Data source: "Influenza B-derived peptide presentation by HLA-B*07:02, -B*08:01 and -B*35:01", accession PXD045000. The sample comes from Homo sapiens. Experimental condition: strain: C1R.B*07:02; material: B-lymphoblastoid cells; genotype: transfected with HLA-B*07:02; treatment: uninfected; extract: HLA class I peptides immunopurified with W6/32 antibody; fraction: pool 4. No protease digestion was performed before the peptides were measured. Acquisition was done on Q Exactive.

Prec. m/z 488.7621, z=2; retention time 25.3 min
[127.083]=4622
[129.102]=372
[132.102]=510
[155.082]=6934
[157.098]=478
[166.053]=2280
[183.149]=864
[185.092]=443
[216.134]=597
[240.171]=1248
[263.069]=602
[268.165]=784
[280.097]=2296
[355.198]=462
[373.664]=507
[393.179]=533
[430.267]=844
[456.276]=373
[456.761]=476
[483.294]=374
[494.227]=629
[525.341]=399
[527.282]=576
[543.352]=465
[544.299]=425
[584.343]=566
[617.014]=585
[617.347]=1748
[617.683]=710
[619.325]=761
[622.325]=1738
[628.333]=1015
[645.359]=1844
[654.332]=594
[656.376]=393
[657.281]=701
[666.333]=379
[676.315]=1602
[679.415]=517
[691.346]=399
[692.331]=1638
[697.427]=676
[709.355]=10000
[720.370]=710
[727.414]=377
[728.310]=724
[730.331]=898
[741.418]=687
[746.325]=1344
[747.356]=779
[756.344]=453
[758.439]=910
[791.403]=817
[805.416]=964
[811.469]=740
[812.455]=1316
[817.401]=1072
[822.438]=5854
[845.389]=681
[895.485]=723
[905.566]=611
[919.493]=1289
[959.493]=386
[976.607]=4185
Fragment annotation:
166.053: y1
280.097: y2
393.179: y3
494.227: y4
622.325: y5
709.355: y6
822.438: y7
919.493: y8
155.082: b2
268.165: b3
355.198: b4
483.294: b5
584.343: b6
697.427: b7
811.469: b8
263.069: y2-17
645.359: y6-64
691.346: y6-18
692.331: y6-17
758.439: y7-64
805.416: y7-17
679.415: b7-18
240.171: a3
456.761: prec-64^2
216.134: internal SK
430.267: internal ISKT
Candidate: GPISKTINM(ox) (0.99)
Mass error: +3.8 ppm | Intensity explained: 57% | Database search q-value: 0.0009 | Taxon: Homo sapiens | Observed mass: 975.510 Da | Stretches of unproven order: none